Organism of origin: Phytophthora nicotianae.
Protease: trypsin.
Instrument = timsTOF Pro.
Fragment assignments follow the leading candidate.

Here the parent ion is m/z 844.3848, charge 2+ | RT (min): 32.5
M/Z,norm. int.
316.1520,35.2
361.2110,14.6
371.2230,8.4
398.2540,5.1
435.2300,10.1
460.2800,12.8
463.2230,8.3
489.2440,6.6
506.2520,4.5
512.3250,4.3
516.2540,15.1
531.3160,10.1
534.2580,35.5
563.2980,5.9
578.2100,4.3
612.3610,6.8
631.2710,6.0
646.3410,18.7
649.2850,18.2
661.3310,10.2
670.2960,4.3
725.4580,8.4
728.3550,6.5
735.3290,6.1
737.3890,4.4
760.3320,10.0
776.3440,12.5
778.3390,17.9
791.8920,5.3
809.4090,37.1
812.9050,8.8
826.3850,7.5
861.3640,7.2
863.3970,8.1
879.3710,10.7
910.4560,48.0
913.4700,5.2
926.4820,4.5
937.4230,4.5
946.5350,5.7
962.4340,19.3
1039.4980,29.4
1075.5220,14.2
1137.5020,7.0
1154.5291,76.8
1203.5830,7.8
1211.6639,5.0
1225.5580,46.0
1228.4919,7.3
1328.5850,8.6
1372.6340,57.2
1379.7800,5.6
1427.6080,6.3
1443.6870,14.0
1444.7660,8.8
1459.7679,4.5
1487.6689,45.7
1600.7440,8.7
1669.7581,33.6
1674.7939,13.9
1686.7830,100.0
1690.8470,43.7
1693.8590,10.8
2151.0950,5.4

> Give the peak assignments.
361.2110: y3; 460.2800: y4; 531.3160: y5; 646.3410: y6; 809.4090: y7; 910.4560: y8; 1039.4980: y9; 1154.5291: y10; 1225.5580: y11; 1372.6340: y12; 1487.6689: y13; 1600.7440: y14; 316.1520: b3; 463.2230: b4; 534.2580: b5; 649.2850: b6; 778.3390: b7; 879.3710: b8; 1228.4919: b11; 1137.5020: y10-NH3; 735.3290: y13-H2O++; 516.2540: b5-H2O; 631.2710: b6-H2O; 861.3640: b8-H2O

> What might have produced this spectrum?
SLDFADETYDAVVDK, almost certain, 99%

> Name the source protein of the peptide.
Methyltransferase protein 13 (AM587_10002825, W2HLM7), residues 99 to 113; number of other genes with the same peptide: 1.

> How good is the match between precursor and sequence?
The computed m/z is 844.3885; the error is therefore -4.4 ppm.

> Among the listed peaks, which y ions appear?
y3, y4, y5, y6, y7, y8, y9, y10, y11, y12, y13 and y14.